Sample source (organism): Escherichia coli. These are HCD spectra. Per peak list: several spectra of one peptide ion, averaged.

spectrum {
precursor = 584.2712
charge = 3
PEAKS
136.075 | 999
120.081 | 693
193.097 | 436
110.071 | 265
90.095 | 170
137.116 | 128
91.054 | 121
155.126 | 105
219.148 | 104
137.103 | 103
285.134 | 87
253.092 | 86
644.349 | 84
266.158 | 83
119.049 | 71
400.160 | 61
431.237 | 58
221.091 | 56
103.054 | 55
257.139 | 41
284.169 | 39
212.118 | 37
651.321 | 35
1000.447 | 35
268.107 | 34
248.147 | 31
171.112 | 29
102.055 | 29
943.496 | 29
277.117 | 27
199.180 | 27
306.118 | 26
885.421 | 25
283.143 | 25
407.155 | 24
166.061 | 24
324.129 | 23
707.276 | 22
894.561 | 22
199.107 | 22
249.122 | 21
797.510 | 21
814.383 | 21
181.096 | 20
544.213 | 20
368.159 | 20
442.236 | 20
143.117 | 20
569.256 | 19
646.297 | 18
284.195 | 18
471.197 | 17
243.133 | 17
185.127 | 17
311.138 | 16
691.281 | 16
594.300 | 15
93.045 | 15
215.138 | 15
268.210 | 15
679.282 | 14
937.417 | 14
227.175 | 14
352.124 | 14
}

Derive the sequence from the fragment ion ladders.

Precursor at m/z 584.2712 and 3+, hence neutral mass 1749.792 Da.

y ions, from the C-terminus, starting at water plus a proton (19.018):
y1 155.126: +136.108 = K(+8.01)
y2 284.169: +129.043 = E
y3 431.237: +147.068 = F
y4 594.300: +163.063 = Y
y5 651.321: +57.021 = G
y6 814.383: +163.062 = Y
y7 885.421: +71.038 = A
y8 1000.447: +115.026 = D
Step from the final y ion to the whole peptide (MH+): 750.35 = an unread stretch

b-ion series, N-terminus onward, starting at 1.007 (a proton):
b2 221.091: +220.084 = possibly G + Y
b3 368.159: +147.068 = F
b ion 937.417: +569.258 = an unread stretch

From b 368.159, y 1000.447 and the neutral mass: 383.20 = an unread stretch

Combined: [220.084]F[383.20]DAYGYFEK[+8.0142]. These steps give only the mass of each gap.

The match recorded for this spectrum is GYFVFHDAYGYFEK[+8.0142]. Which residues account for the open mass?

Gap 220.084 -> GY (220.085)
Gap 383.20 -> VFH (383.196)
Its calculated mass is 1749.792 Da, and the precursor gives 1749.792.

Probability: 99%
Explained peaks:
| m/z | ion |
|---|---|
| 102.06 | imm(E) |
| 110.07 | imm(H) |
| 120.08 | imm(F) |
| 136.08 | imm(Y) |
| 137.12 | y1-H2O |
| 155.13 | y1 |
| 193.10 | a2 |
| 221.09 | b2 |
| 249.12 | FE-CO internal |
| 253.09 | HD internal |
| 257.14 | FH-CO internal |
| 266.16 | y2-H2O |
| 277.12 | FE internal |
| 283.14 | YF-CO internal |
| 284.17 | y2 |
| 285.13 | FH internal |
| 311.14 | YF internal |
| 324.13 | HDA internal |
| 368.16 | b3 |
| 400.16 | FHD internal |
| 407.16 | DAYG internal |
| 431.24 | y3 |
| 471.20 | FHDA internal |
| 569.26 | y9 2+ |
| 594.30 | y4 |
| 651.32 | y5 |
| 814.38 | y6 |
| 885.42 | y7 |
| 937.42 | b8 |
| 1000.45 | y8 |